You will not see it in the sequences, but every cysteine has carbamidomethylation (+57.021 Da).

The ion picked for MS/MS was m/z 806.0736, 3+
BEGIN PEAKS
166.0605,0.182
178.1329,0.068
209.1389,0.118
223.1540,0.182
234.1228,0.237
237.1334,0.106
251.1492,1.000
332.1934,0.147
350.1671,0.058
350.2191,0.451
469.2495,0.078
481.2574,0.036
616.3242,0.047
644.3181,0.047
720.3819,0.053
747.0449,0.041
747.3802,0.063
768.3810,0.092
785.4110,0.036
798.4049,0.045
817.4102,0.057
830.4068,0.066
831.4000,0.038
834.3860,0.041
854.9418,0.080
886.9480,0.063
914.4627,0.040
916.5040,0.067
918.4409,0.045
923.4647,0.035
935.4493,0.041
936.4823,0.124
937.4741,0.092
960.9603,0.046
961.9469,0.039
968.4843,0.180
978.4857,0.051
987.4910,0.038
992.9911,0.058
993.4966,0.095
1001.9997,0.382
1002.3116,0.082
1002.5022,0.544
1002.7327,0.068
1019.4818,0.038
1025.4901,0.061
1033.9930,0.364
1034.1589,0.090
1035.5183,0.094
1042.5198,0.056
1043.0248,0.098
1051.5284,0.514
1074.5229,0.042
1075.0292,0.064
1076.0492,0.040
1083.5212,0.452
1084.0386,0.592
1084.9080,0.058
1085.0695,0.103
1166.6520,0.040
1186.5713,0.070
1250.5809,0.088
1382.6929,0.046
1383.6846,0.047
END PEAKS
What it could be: {"LHVMYIGRPVPAM[+15.9949]TW[+31.9898]FHGQK": 0.80, "LHVMYIGRPVP[+15.9949]AMTW[+31.9898]FHGQK": 0.05}
From protein: Titin (Ttn, A2ASS6) | Protein positions: 32437-32456 | Protein's organism: Mus musculus | Precursor neutral mass: 2415.199 Da
Labelled peaks for the leading candidate:
mz,ion
332.1934,y3
469.2495,y4
616.3242,y5
834.3860,y6
935.4493,y7
1250.5809,y10
830.4068,y14 2+
886.9480,y15 2+
968.4843,y16 2+
1033.9930,y17 2+
1083.5212,y18 2+
768.3810,y19 3+
251.1492,b2
350.2191,b3
481.2574,b4
644.3181,b5
1166.6520,b10
1043.0248,b17 2+
1186.5713,y10-CH4SO
1382.6929,y12-CH4SO
798.4049,y14-CH4SO 2+
936.4823,y16-CH4SO 2+
1001.9997,y17-CH4SO 2+
1025.4901,y17-NH3 2+
1074.5229,y18-H2O 2+
1075.0292,y18-NH3 2+
223.1540,a2
209.1389,int(HV-CO)
237.1334,int(HV)
1002.5022,y17-CH4SO 2+ isotope
1383.6846,y12-CH4SO isotope

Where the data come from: The specimen is from Mus musculus. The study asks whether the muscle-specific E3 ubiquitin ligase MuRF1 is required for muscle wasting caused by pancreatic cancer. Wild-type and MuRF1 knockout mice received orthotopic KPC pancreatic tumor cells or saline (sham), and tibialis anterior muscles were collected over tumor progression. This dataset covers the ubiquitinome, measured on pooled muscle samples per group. The sample: material: tibialis anterior muscle (pooled); extract: diGly (K-ε-GG) ubiquitin remnant peptide enrichment. Proteins were digested with trypsin. The instrument was Orbitrap Fusion Lumos, and the fragmentation method was HCD.